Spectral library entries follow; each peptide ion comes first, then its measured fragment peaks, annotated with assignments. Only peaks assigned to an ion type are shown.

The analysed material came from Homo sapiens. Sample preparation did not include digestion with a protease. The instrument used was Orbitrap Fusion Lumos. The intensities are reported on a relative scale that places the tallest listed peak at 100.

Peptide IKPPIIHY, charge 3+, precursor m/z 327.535
<pre>
{110.071, 52} [Imm-H]
{136.076, 18} [Imm-Y]
{183.149, 9} [internal PI-CO]
{211.144, 9} [internal PI]
{223.155, 12} [internal IH-CO]
{226.155, 18} [internal KP]
{242.186, 7} [b2]
{251.150, 48} [internal IH]
{301.129, 15} [y2-H2O]
{308.196, 13} [internal PPI]
{319.139, 100} [y2]
{322.212, 12} [b3-NH3]
{339.238, 7} [b3]
{364.233, 8} [internal IIH]
{419.265, 12} [b4-NH3]
{421.280, 24} [internal PPII]
{432.223, 31} [y3]
{461.286, 9} [internal PIIH]
{521.381, 7} [a5]
{545.307, 7} [y4]
{549.376, 7} [b5]
{558.339, 20} [internal PPIIH]
{642.360, 55} [y5]
{739.413, 77} [y6]
</pre>
Reliability: confident, 99%

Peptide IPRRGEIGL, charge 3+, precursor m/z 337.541
<pre>
{132.102, 15} [y1]
{189.123, 3} [y2]
{290.687, 3} [b5 2+]
{346.695, 4} [b6-NH3 2+]
{411.750, 7} [b7 2+]
{681.413, 70} [a6]
{692.381, 6} [b6-NH3]
{709.409, 100} [b6]
{851.519, 49} [a8]
{879.514, 52} [b8]
{897.524, 10} [y8]
</pre>
Reliability: confident, 99%

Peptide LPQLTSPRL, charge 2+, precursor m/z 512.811
<pre>
{132.101, 3} [y1]
{183.149, 4} [a2]
{211.144, 3} [b2]
{226.118, 6} [internal PQ]
{339.201, 4} [b3]
{398.737, 5} [y7-H2O 2+]
{447.263, 3} [b8 2+]
{573.333, 11} [y5]
{686.419, 22} [y6]
{797.457, 3} [y7-NH3]
{814.477, 28} [y7]
{894.505, 8} [y8-NH3]
{911.529, 100} [y8]
{1024.619, 32} [p]
</pre>
Reliability: probable, 90%
Alternative assignments: LPQGIVREL (unlikely, 10%)

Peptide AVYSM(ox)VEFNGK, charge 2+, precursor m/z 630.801
<pre>
{129.102, 5} [y1-H2O]
{136.076, 40} [Imm-Y]
{143.118, 33} [a2]
{171.113, 17} [b2]
{204.133, 5} [y2]
{223.107, 4} [internal YS-CO]
{251.101, 6} [internal YS]
{318.176, 5} [y3]
{334.177, 4} [b3]
{398.136, 5} [internal YSM(ox)]
{420.704, 3} [y7 2+]
{464.215, 6} [y8 2+]
{465.244, 13} [y4]
{504.243, 3} [b5-CH4SO]
{550.235, 3} [b5-H2O]
{594.286, 23} [y5]
{693.355, 25} [y6]
{776.390, 7} [y7-CH4SO]
{840.393, 21} [y7]
{863.424, 11} [y8-CH4SO]
{909.414, 5} [y8-H2O]
{927.422, 69} [y8]
{1026.488, 29} [y9-CH4SO]
{1072.474, 13} [y9-H2O]
{1090.484, 100} [y9]
</pre>
Reliability: confident, 99%

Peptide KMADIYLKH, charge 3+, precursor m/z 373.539
<pre>
{104.053, 11} [Imm-M]
{110.071, 19} [Imm-H]
{136.076, 86} [Imm-Y]
{156.077, 100} [y1]
{175.090, 11} [internal MA-CO]
{203.085, 6} [internal MA]
{242.186, 10} [internal LK]
{243.116, 6} [b2-NH3]
{249.159, 10} [internal IY-CO]
{277.154, 7} [internal IY]
{280.663, 9} [y4 2+]
{284.171, 22} [y2]
{314.152, 6} [b3-NH3]
{318.111, 14} [internal MAD]
{392.180, 6} [internal DIY]
{397.255, 25} [y3]
{429.179, 39} [b4-NH3]
{446.206, 36} [b4]
{531.295, 8} [a5]
{559.291, 9} [b5]
{560.319, 29} [y4]
{788.430, 9} [y6]
{859.466, 17} [y7]
</pre>
Reliability: confident, 99%

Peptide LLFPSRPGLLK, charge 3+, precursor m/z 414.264
<pre>
{120.081, 20} [Imm-F]
{129.102, 9} [y1-H2O]
{130.086, 7} [y1-NH3]
{147.112, 9} [y1]
{199.180, 26} [a2]
{227.175, 8} [b2]
{260.196, 3} [y2]
{341.191, 3} [internal PSR]
{488.261, 1} [internal FPSR]
{527.355, 2} [y5]
{608.351, 12} [internal PSRPGL]
{753.461, 2} [y7-NH3]
{770.482, 13} [y7]
{867.539, 100} [y8]
{1014.606, 33} [y9]
</pre>
Reliability: confident, 99%